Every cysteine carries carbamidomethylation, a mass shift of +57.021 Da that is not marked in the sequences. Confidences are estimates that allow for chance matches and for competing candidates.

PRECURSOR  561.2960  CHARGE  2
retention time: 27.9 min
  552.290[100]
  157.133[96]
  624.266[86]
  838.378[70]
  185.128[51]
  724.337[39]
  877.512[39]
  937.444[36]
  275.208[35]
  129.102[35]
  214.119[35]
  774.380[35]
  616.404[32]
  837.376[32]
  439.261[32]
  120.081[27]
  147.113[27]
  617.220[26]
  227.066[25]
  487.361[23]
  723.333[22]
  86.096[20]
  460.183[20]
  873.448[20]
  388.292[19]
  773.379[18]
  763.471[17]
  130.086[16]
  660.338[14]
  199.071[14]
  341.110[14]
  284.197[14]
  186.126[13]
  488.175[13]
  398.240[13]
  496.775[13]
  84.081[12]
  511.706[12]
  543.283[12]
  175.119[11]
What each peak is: 147.113: y1, 275.208: y2, 388.292: y3, 487.361: y4, 616.404: y5, 763.471: y6, 877.512: y8, 439.261: y8²⁺, 496.775: y9²⁺, 129.102: y1-H2O, 130.086: y1-NH3, 227.066: b2-H2O, 341.110: b4-H2O, 488.175: b5-H2O, 617.220: b6-H2O, 552.290: precursor-H2O²⁺, 84.081: immonium K-NH3, 86.096: immonium L/I, 120.081: immonium F
Rank 1: EDGGFEVIKK
Estimated confidence: 99%
Close rivals: none
Formula: C50H80N12O17
Mass error: +0.9 ppm
Cleavages seen: 8 of 9
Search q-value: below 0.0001
Probable second peptide in the scan: ALVNVGSDM[Oxidation]AK [z=2] - 185.128: b2, 284.197: b3, 398.240: b4, 624.266: y6, 723.333: y7, 837.376: y8

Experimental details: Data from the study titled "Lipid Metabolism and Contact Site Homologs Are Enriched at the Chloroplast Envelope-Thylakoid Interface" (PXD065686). Organism of origin: Lathyrus oleraceus. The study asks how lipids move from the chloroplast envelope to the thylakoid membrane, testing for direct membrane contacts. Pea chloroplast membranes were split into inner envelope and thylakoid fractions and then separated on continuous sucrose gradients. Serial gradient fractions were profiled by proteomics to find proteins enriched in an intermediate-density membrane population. Recorded for this sample: material: chloroplast membrane fraction; extract: sucrose gradient membrane fraction, in-gel tryptic digest. Enzymatic digestion was performed using trypsin. Data were collected on Orbitrap Eclipse.